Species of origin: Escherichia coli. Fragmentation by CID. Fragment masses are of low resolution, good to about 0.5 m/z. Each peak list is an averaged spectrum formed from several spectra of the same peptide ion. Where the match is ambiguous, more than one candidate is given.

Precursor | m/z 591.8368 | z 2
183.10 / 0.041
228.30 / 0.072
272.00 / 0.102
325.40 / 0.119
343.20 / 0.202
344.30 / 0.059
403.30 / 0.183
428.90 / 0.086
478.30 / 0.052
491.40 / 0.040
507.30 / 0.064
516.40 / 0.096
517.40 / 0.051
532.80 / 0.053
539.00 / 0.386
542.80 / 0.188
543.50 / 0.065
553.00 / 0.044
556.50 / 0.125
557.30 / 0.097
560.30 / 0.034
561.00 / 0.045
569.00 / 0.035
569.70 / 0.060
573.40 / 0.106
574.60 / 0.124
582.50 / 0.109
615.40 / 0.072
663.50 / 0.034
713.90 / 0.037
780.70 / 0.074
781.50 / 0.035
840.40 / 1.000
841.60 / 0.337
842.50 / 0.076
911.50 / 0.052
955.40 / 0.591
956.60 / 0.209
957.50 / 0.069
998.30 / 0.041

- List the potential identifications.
  VKDPQVIMPR
How sure: secure

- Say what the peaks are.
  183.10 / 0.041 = ?
228.30 / 0.072 = b(2)
272.00 / 0.102 = y(2)
325.40 / 0.119 = b(3)-H2O or b(6)-H2O^2
343.20 / 0.202 = b(3)
344.30 / 0.059 = ?
403.30 / 0.183 = y(3)
428.90 / 0.086 = ?
478.30 / 0.052 = y(8)^2
491.40 / 0.040 = ?
507.30 / 0.064 = ?
516.40 / 0.096 = y(4)
517.40 / 0.051 = ?
532.80 / 0.053 = ?
539.00 / 0.386 = ?
542.80 / 0.188 = y(9)^2
543.50 / 0.065 = ?
553.00 / 0.044 = ?
556.50 / 0.125 = ?
557.30 / 0.097 = ?
560.30 / 0.034 = ?
561.00 / 0.045 = ?
569.00 / 0.035 = ?
569.70 / 0.060 = ?
573.40 / 0.106 = ?
574.60 / 0.124 = ?
582.50 / 0.109 = ?
615.40 / 0.072 = y(5)
663.50 / 0.034 = ?
713.90 / 0.037 = ?
780.70 / 0.074 = b(7)
781.50 / 0.035 = ?
840.40 / 1.000 = y(7)
841.60 / 0.337 = y(7) M+1
842.50 / 0.076 = ?
911.50 / 0.052 = b(8)
955.40 / 0.591 = y(8)
956.60 / 0.209 = y(8) M+1
957.50 / 0.069 = ?
998.30 / 0.041 = ?

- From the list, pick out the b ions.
  b2, b3, b7 and b8.

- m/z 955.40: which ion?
  The ion y(8) gives the peak at m/z 955.40; it corresponds to the last 8 residues (DPQVIMPR), charge 1+.